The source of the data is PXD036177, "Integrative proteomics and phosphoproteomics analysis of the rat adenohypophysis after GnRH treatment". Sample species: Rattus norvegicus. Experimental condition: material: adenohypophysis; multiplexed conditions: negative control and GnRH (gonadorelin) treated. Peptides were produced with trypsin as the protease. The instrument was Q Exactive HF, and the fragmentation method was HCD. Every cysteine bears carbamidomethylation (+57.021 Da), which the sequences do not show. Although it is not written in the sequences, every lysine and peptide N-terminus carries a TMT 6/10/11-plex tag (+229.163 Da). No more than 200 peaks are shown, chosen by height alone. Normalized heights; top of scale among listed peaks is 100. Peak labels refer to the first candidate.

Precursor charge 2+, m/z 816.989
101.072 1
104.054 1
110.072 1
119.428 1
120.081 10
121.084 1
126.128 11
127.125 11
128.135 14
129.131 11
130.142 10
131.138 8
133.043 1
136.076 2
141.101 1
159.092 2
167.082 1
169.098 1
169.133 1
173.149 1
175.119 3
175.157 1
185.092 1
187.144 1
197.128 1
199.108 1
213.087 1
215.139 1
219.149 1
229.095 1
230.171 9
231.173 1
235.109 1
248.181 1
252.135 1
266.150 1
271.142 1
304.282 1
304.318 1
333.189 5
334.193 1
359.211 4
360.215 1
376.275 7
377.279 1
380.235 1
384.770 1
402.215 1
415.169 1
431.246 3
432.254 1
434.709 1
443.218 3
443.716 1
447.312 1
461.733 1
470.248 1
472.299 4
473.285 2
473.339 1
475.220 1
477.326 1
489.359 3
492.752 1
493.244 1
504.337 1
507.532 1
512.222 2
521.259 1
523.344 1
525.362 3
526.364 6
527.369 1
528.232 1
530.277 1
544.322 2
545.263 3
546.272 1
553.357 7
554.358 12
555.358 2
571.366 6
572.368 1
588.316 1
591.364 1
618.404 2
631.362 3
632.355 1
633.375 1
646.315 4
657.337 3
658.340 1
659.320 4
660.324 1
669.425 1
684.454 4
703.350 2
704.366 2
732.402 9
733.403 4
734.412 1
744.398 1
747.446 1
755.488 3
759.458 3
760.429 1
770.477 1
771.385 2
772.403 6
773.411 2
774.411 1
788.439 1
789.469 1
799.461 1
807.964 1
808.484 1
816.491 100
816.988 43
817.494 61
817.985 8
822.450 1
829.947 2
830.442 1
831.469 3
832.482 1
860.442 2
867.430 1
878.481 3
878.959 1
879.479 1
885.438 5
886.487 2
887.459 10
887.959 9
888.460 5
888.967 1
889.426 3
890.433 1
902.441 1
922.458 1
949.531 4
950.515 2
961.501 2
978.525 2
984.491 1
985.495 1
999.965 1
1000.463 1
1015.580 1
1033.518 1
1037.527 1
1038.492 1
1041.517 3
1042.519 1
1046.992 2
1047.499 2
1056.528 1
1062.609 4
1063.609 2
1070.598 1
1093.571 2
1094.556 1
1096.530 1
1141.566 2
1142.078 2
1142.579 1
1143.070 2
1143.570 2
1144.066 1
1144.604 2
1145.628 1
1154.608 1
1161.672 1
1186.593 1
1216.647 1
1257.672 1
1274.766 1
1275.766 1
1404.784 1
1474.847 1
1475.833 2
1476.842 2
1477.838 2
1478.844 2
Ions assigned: 104.054 = imm. M, 126.128 = tag reporter, 127.125 = tag reporter, 128.135 = tag reporter, 129.131 = tag reporter, 130.142 = tag reporter, 131.138 = tag reporter, 230.171 = cleaved tag, 231.173 = cleaved tag iso1, 359.211 = b1, 360.215 = b1 iso1, 376.275 = y1, 377.279 = y1 iso1, 472.299 = b2, 489.359 = y2, 553.357 = b3-H2O, 571.366 = b3, 572.368 = b3 iso1, 618.404 = y3, 684.454 = b4, 747.446 = y4, 755.488 = b5, 808.484 = prec-NH3++, 816.988 = prec++, 817.494 = prec++ iso1, 878.481 = y5, 879.479 = y5 iso1, 949.531 = y6, 1015.580 = b7, 1062.609 = y7, 1063.609 = y7 iso1, 1144.604 = b8, 1161.672 = y8, 1257.672 = b9, 1274.766 = y9, 1275.766 = y9 iso1
Leading candidate: ELVIAMEELK, 99%
Theoretical neutral mass: 1631.9574 Da; Taxon: Rattus norvegicus; Measured neutral mass: 1631.963 Da; Order not fixed by the main ion series: none
Another precursor seems to contribute: GDGAELIWDKDDPPAMDFVTSAANLR/4 at m/z 816.42, with 175.119 = y1, 473.285 = y4, 530.277 = b4, 544.322 = y5, 659.320 = b5, 732.402 = y7, 772.403 = b6, 831.469 = y8, 1093.571 = y10, 1186.593 = b9